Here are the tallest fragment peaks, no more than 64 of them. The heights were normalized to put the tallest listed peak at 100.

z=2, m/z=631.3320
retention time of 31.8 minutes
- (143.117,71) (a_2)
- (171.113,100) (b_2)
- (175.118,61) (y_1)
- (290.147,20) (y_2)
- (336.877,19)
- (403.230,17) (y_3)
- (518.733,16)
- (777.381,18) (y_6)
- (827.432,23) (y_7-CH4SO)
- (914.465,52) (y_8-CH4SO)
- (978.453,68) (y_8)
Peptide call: VALSNM(+15.99)NLIDR
P(correct): 0.99
Mods: oxidation on M6 | Theoretical neutral mass: 1260.6496 Da | Error: -0.1 ppm | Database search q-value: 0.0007 | Precursor neutral mass: 1260.649 Da | Order taken from the database: V1-A2, S4-N5, M6-L8

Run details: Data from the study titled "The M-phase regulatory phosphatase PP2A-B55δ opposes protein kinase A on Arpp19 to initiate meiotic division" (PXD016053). The biological material was derived from Xenopus laevis. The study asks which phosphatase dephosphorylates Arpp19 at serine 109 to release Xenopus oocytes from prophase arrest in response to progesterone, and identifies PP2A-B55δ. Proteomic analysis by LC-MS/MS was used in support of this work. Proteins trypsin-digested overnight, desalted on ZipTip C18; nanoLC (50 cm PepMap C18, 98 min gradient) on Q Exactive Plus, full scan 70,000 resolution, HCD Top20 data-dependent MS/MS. Enzyme: trypsin. The spectra were recorded on Q Exactive Plus.